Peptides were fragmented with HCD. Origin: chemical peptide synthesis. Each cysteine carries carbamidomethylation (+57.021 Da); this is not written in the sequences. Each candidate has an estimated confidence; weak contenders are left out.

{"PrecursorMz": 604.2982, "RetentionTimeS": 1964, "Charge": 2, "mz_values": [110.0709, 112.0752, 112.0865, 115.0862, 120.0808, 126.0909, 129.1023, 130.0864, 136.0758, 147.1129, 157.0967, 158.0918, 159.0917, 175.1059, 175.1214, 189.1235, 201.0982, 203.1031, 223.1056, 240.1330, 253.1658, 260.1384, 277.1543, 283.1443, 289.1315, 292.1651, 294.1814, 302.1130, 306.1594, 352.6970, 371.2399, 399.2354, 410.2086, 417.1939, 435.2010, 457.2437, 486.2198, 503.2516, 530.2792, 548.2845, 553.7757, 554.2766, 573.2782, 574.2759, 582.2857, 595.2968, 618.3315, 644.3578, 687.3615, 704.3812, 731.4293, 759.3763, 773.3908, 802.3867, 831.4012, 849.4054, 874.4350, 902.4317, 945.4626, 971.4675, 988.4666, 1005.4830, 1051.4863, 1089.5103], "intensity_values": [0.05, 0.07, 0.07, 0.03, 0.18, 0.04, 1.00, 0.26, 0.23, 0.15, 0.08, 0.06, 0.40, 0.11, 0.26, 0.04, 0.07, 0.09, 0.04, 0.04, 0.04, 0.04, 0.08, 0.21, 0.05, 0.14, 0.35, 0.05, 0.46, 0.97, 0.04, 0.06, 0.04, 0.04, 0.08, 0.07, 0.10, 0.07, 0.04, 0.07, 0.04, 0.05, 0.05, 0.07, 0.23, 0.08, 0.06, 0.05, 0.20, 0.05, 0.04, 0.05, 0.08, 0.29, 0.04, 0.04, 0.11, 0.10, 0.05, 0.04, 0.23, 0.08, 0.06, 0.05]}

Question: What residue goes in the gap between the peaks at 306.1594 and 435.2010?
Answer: The gap is 129.0416, which matches glutamate (E), residue mass 129.0426.

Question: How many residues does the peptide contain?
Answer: Residues: 9.

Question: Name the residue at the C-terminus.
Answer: Arginine (R)

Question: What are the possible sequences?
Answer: TTWDLREMR
Estimated probability: 99%

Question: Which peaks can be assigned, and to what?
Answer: 175.1214 = y1+, 306.1594 = y2+, 435.2010 = y3+, 704.3812 = y5+, 352.6970 = y5++, 410.2086 = y6++, 1005.4830 = y7+, 503.2516 = y7++, 553.7757 = y8++, 203.1031 = b2+, 773.3908 = b6+, 902.4317 = b7+, 158.0918 = y1-NH3+, 289.1315 = y2-NH3+, 417.1939 = y3-H2O+, 574.2759 = y4-NH3+, 687.3615 = y5-NH3+, 802.3867 = y6-NH3+, 988.4666 = y7-NH3+, 1089.5103 = y8-NH3+, 175.1059 = a2+, 874.4350 = a7+, 595.2968 = precursor-H2O++, 302.1130 = int(WD), 399.2354 = int(LRE), 112.0865 = immonium R-NH3, 159.0917 = immonium W, 554.2766 = y8++ 13C

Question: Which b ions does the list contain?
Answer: b2, b6 and b7.

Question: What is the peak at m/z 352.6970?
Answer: Peak m/z 352.6970 -> y5++: the last 5 residues (LREMR), charge 2+.

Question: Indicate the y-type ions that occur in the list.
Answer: y1, y2, y3, y5, y6, y7 and y8.